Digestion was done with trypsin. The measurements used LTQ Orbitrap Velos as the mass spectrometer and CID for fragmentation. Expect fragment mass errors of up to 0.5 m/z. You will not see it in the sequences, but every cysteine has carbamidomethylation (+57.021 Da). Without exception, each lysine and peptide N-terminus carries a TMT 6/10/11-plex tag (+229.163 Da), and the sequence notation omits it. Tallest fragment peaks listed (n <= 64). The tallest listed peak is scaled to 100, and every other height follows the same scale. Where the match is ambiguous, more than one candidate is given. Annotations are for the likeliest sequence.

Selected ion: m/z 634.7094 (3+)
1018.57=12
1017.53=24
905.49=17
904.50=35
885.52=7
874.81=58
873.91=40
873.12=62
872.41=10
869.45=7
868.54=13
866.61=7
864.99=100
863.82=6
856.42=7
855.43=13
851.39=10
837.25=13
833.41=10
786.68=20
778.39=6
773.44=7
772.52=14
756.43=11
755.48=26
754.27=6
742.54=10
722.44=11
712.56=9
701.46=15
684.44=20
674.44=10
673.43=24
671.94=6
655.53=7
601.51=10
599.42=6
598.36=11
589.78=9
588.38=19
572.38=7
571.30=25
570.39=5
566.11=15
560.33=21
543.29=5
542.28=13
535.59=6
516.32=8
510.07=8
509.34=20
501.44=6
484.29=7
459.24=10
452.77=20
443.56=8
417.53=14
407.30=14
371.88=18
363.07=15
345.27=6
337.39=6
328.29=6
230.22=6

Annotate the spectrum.
mz,ion
443.56,y8++
459.24,b2
484.29,y4-NH3
501.44,y4
509.34,b7++
535.59,y10++
542.28,b3-H2O
560.33,b3
566.11,b8++
570.39,y5-H2O
571.30,y5-NH3
572.38,y5-NH3 isotope
588.38,y5
601.51,b9++
671.94,y12++
673.43,b4
674.44,b4 isotope
684.44,y6-NH3
701.46,y6
722.44,y13++
755.48,y7-NH3
756.43,y7-NH3 isotope
772.52,y7
773.44,y7 isotope
786.68,y14++ or b13++
833.41,b5
864.99,b14++
868.54,y8-NH3
869.45,y8-NH3 isotope
885.52,y8
904.50,b6
905.49,b6 isotope
1017.53,b7
1018.57,b7 isotope

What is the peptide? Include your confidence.
TQTICALLALSAVRR, 99%